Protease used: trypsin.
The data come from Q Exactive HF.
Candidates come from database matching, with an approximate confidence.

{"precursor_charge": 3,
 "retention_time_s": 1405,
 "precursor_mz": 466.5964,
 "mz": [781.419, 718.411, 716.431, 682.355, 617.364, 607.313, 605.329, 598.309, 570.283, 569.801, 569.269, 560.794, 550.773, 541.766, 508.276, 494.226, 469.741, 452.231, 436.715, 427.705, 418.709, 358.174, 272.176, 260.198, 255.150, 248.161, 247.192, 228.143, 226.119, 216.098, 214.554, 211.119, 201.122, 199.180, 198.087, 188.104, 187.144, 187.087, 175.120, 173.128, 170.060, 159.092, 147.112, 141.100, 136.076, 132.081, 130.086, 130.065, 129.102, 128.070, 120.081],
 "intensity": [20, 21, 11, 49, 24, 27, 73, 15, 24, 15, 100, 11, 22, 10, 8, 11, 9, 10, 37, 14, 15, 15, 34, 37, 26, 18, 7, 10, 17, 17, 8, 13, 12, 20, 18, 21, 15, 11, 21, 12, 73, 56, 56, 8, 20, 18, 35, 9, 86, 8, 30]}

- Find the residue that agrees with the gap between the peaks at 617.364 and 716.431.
  Subtraction gives 99.067, which matches the residue mass of valine (V) (99.068).

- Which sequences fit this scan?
  ARPEDIVNKDLK - 99%

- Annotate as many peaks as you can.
  129.10: y1-H2O, 130.09: y1-NH3, 147.11: y1, 211.12: b2-NH3, 228.14: b2, 260.20: y2, 358.17: int NKD, 560.79: b10-H2O++, 569.27: b5, 569.80: b10++, 617.36: y5, 682.36: b6, 716.43: y6, 781.42: b7

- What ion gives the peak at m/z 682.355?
  The identity of the m/z 682.355 peak is b6: the first 6 residues (ARPEDI), charge 1+.

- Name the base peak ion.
  The annotation at m/z 569.269 is b5, which stands for the first 5 residues (ARPED), charge 1+.

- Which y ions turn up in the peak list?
  y1, y2, y5 and y6.